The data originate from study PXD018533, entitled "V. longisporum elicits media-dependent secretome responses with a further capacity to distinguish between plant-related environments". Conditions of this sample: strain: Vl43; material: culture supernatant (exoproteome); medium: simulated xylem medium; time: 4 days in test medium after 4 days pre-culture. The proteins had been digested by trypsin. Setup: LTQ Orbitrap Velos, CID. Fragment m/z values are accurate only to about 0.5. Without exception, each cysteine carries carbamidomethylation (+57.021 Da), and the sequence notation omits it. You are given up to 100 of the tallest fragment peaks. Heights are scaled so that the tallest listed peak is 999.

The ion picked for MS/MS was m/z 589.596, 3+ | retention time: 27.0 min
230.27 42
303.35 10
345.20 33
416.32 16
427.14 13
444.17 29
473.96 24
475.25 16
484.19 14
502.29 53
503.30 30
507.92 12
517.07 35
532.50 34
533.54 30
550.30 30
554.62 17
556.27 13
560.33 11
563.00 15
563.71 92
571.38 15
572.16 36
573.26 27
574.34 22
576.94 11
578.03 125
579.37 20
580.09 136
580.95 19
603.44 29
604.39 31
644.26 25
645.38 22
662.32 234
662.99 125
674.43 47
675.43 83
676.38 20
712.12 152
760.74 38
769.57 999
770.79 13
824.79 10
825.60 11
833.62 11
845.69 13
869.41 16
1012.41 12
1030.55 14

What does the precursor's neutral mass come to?
Subtract 1.00728 from the m/z and multiply the result by 3: 1765.766 Da.

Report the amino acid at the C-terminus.
It is arginine (R).

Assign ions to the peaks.
517.07 → y8 2+
662.32 → y11 2+ +FGS
712.12 → y12 2+ +V
769.57 → y13 2+ +D
230.27 → b2 +TQ
345.20 → b3 +D
444.17 → b4 +V
580.09 → y10-H2O 2+

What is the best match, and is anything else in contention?
TQDVFGSYGEENHQR 99%

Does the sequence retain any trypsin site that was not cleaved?
Zero.

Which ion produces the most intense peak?
Identity of m/z 769.57: y13 2+ - the last 13 residues (DVFGSYGEENHQR), charge 2+.

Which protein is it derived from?
FAD-binding PCMH-type domain-containing protein (BN1723_013091, A0A0G4LNV3), residues 742 to 756; number of other genes with the same peptide: 1.

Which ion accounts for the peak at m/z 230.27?
m/z 230.27 represents b2, namely the first 2 residues (TQ), charge 1+.